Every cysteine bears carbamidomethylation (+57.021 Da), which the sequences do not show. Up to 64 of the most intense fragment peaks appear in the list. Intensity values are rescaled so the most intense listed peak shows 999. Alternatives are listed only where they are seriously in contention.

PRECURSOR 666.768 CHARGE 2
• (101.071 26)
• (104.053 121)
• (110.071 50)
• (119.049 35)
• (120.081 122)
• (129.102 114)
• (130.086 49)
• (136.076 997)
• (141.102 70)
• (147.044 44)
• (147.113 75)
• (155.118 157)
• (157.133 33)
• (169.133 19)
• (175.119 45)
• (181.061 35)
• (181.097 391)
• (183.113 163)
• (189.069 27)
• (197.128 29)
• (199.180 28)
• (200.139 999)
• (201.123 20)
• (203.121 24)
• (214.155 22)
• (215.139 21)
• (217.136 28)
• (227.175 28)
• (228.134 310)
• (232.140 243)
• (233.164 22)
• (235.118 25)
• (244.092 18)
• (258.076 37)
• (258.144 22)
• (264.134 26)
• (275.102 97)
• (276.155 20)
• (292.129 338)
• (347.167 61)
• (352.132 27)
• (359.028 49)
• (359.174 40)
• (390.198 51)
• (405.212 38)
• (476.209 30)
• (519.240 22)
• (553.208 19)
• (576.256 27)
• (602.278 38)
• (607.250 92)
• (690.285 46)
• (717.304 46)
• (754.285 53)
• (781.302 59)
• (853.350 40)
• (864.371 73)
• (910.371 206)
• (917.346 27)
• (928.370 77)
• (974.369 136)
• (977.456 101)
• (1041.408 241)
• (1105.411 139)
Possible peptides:
- NIMGYM[Oxidation]MEDGR: 0.90
Mods: oxidation on M6
Calculated mass: 1331.5308 Da
Cleavages seen: 9 of 10
From protein: Adenosylhomocysteinase (ahcY, A3DEQ3)
Position in protein: 317-327
Protein's organism: Acetivibrio thermocellus
Measured neutral mass: 1331.521 Da
Residues whose order the peaks leave open: N1-I2
Fragment matches:
• (101.071 26) <unassigned>
• (104.053 121) <M immonium>
• (110.071 50) <unassigned>
• (119.049 35) <unassigned>
• (120.081 122) <unassigned>
• (129.102 114) <unassigned>
• (130.086 49) <unassigned>
• (136.076 997) <Y immonium>
• (141.102 70) <unassigned>
• (147.044 44) <unassigned>
• (147.113 75) <unassigned>
• (155.118 157) <unassigned>
• (157.133 33) <unassigned>
• (169.133 19) <unassigned>
• (175.119 45) <y1>
• (181.061 35) <unassigned>
• (181.097 391) <unassigned>
• (183.113 163) <unassigned>
• (189.069 27) <int MG>
• (197.128 29) <unassigned>
• (199.180 28) <unassigned>
• (200.139 999) <a2>
• (201.123 20) <unassigned>
• (203.121 24) <unassigned>
• (214.155 22) <unassigned>
• (215.139 21) <unassigned>
• (217.136 28) <unassigned>
• (227.175 28) <unassigned>
• (228.134 310) <b2>
• (232.140 243) <y2>
• (233.164 22) <unassigned>
• (235.118 25) <unassigned>
• (244.092 18) <unassigned>
• (258.076 37) <unassigned>
• (258.144 22) <unassigned>
• (264.134 26) <unassigned>
• (275.102 97) <unassigned>
• (276.155 20) <unassigned>
• (292.129 338) <unassigned>
• (347.167 61) <y3>
• (352.132 27) <int MGY>
• (359.028 49) <unassigned>
• (359.174 40) <b3>
• (390.198 51) <unassigned>
• (405.212 38) <unassigned>
• (476.209 30) <y4>
• (519.240 22) <unassigned>
• (553.208 19) <y9(2+)>
• (576.256 27) <unassigned>
• (602.278 38) <unassigned>
• (607.250 92) <y5>
• (690.285 46) <y6-64>
• (717.304 46) <unassigned>
• (754.285 53) <y6>
• (781.302 59) <unassigned>
• (853.350 40) <y7-64>
• (864.371 73) <unassigned>
• (910.371 206) <y8-64>
• (917.346 27) <y7>
• (928.370 77) <unassigned>
• (974.369 136) <y8>
• (977.456 101) <unassigned>
• (1041.408 241) <y9-64>
• (1105.411 139) <y9>

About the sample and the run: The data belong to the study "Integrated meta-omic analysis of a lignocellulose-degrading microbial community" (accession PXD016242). Conditions of this sample: organism: SEM1b microbial consortium (Ruminiclostridium thermocellum, Coprothermobacter proteolyticus, Methanothermobacter thermautotrophicus and others); material: cells from culture; medium: spruce cellulose medium; time: 13 h. Digestion: trypsin. Measured on Q Exactive (HCD).